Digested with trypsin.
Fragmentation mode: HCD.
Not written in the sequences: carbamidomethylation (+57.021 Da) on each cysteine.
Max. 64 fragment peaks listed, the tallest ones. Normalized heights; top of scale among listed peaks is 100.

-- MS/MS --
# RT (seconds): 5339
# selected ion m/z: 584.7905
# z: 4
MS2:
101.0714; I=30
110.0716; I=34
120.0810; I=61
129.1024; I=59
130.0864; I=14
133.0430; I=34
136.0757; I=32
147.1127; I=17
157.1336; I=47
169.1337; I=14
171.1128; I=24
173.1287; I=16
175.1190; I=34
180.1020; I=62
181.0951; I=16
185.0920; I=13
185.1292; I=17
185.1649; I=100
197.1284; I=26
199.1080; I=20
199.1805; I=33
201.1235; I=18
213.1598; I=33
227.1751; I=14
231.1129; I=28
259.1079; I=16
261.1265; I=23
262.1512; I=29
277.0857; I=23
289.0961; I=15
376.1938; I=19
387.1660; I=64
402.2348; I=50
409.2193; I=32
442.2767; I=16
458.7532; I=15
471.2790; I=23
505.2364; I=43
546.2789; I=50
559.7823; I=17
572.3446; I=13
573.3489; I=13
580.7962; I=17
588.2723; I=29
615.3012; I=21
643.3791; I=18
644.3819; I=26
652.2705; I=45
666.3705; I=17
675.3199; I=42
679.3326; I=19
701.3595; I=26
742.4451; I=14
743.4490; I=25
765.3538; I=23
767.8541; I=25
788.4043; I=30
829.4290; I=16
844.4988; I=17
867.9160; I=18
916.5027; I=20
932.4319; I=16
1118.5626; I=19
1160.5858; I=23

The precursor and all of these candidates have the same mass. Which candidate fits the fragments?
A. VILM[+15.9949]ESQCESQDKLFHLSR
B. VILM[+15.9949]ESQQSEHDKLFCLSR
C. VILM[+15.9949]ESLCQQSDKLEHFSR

Choose C, VILM[+15.9949]ESLCQQSDKLEHFSR.

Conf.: 99%
Ion assignments:
imm Q: 101.0714
imm H: 110.0716
imm F: 120.0810
imm C(cam): 133.0430
y1: 175.1190
a2: 185.1649
b2: 213.1598
y2: 262.1512
y3: 409.2193
y7(2+): 458.7532
y4: 546.2789
y9(2+): 559.7823
y10-17(2+): 615.3012
y5: 675.3199
y11-17(2+): 679.3326
y12(2+): 767.8541
y6: 788.4043
y14(2+): 867.9160
y7: 916.5027
y15(2+): 932.4319
y9: 1118.5626